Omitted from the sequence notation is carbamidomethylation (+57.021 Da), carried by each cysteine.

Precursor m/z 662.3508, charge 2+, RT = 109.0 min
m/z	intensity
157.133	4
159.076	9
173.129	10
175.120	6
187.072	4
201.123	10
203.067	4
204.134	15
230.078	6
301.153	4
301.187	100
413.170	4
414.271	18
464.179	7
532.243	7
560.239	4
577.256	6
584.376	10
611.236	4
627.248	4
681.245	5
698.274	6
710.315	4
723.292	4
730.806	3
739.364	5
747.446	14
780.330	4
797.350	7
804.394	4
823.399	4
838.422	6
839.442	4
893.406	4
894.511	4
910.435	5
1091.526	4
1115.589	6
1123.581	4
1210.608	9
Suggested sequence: ISDNFYAVIPGK
How sure: secure, 99%
Mods: none
Molecular formula: C62H94N14O18
Precursor mass error: -0.0 ppm
Matched intensity: 70%
Bond coverage: 8 of 11
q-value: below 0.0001
Organism: Aquifex aeolicus
Neutral mass: 1322.687 Da
Residues whose order the peaks leave open: D3-N4, A7-V8, G11-K12
What each peak is:
| m/z | ion |
|---|---|
| 301.187 | y_3 |
| 414.271 | y_4 |
| 204.134 | y_2 |
| 747.446 | y_7 |
| 584.376 | y_6 |
| 173.129 | a_2 |
| 201.123 | b_2 |
| 1210.608 | y_11 |
| 464.179 | internal SDNF |
| 230.078 | internal DN |
| 577.256 | b_5 |
| 910.435 | b_8 |
| 413.170 | b_4-NH3 |
| 203.067 | internal SD |
| 894.511 | y_8 |
| 1123.581 | y_10 |
| 560.239 | b_5-NH3 |
| 723.292 | b_6-NH3 |
| 893.406 | b_8-NH3 |

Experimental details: The sample was prepared from Aquifex aeolicus. The sample: strain: VF5; material: cells; medium: SME mineral medium with H2/CO2 and thiosulfate; time: late exponential phase; extract: soluble fraction. Protease for the digest: trypsin. MS instrument: Q Exactive | fragmentation: HCD.